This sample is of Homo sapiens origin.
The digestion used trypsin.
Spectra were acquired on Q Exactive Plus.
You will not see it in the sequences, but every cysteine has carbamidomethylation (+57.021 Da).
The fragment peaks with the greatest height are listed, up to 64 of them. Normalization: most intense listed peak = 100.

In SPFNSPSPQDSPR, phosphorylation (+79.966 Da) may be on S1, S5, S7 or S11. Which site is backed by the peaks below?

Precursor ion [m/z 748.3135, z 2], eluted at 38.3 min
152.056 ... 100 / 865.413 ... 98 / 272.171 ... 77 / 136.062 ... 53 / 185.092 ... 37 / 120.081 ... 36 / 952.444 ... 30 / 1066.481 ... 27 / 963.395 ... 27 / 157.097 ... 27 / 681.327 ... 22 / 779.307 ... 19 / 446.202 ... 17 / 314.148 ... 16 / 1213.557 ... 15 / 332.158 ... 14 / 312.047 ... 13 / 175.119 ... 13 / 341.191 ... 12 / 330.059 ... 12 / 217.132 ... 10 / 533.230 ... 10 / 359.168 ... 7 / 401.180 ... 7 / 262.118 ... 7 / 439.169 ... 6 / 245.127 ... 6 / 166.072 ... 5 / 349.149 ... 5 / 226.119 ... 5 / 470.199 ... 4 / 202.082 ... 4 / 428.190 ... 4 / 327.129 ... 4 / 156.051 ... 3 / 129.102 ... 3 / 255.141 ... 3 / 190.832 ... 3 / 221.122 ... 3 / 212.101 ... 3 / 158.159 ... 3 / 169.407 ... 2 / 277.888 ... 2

With the modification at S11, the peptide reads SPFNSPSPQDS(ph)PR. When tested against y3 at 439.169 and y6 at 779.307, the placement at S11 holds and the placement at S7 does not. Evidence: b5 at 533.230, y6 at 779.307 and y8 at 963.395. Fits S11. Does not fit S5. There is a fit between b2 at 185.092, y6 at 779.307 and y8 at 963.395 and S11, and none between b2 at 185.092, y6 at 779.307 and y8 at 963.395 and S1.

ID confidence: confident
Peak identities:
mz,ion
175.119,y1 +R
272.171,y2 +P
439.169,y3 +S(ph)
779.307,y6 +PQD
963.395,y8 +PS
185.092,b2 +SP
332.158,b3 +F
446.202,b4 +N
533.230,b5 +S
255.141,y2-17
341.191,y3-98
681.327,y6-98
865.413,y8-98
952.444,y9-98
1066.481,y10-98
1213.557,y11-98
314.148,b3-18
428.190,b4-18
157.097,a2
202.082,int NS
217.132,int PF-28
226.119,int PQ
245.127,int PF
262.118,int FN
349.149,int FNS
359.168,int PFN
120.081,imm(F)